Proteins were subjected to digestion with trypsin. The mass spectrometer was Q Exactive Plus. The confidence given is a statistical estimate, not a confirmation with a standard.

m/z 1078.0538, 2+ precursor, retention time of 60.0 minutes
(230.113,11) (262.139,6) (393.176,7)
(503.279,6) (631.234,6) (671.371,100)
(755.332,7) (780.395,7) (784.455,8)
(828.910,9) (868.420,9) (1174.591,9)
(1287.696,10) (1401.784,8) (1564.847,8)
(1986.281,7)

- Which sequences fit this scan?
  {"TQYAQYLLDQFIPAIQDK": 0.99}

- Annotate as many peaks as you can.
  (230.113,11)[b2] (262.139,6)[y2] (393.176,7)[b3]
(503.279,6)[y4] (631.234,6)[unknown] (671.371,100)[y6]
(755.332,7)[b6] (780.395,7)[unknown] (784.455,8)[y7]
(828.910,9)[unknown] (868.420,9)[b7] (1174.591,9)[unknown]
(1287.696,10)[y11] (1401.784,8)[unknown] (1564.847,8)[unknown]
(1986.281,7)[unknown]

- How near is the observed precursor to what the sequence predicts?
  We calculate m/z 1078.0571, so the error is -3.1 ppm.